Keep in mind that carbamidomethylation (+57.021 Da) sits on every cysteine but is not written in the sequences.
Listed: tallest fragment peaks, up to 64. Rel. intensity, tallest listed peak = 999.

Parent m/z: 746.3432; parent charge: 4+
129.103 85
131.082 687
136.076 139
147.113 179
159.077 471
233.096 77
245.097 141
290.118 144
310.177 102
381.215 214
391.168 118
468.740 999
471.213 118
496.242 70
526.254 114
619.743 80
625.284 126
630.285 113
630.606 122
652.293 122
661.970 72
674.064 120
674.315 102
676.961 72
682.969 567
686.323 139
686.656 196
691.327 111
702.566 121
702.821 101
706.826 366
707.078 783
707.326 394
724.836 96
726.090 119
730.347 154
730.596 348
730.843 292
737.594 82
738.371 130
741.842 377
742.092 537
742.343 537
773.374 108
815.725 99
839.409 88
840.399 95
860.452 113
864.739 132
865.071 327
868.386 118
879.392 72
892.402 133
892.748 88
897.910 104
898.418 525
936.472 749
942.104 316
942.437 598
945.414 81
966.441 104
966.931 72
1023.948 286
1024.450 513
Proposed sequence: SAMTM(ox)QFISHRFPEDHDPTIEDAYK, secure
Modifications: oxidation on M5
Formula: C130H192N34O43S2
Theoretical neutral mass: 2981.3324 Da
Error: +3.8 ppm
Cleavages seen: 16 of 24
Organism: Homo sapiens
Precursor neutral mass: 2981.344 Da
Order taken from the database: S1-A2, Q6-I8, S9-E14
Peak identities:
129.103	y1-H2O
131.082	a2
136.076	imm(Y)
147.113	y1
159.077	b2
233.096	internal-MT
290.118	b3
310.177	y2
381.215	y3
391.168	b4
468.740	y8^2
496.242	y4
526.254	y9^2
625.284	y5
652.293	y11^2
674.064	y22^4
674.315	y22^4 iso1
682.969	b17^3
686.323	y17^3
686.656	y17^3 iso1
706.826	y23^4
707.078	y23^4 iso1
707.326	y23^4 iso2
730.347	precursor-CH4SO^4
730.596	precursor-CH4SO^4 iso1
730.843	precursor-CH4SO^4 iso2
738.371	y6
741.842	precursor-H2O^4
742.092	precursor-NH3^4
742.343	precursor-NH3^4 iso1
815.725	y20^3
839.409	y7
840.399	b14^2
864.739	y21^3
865.071	y21^3 iso1
897.910	b15^2
898.418	y22^3
936.472	y8
942.104	y23^3
942.437	y23^3 iso1
966.441	b16^2
1023.948	b17^2
1024.450	b17^2 iso1

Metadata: This sample is of Homo sapiens origin. enzyme=trypsin. Fragmentation was carried out by HCD.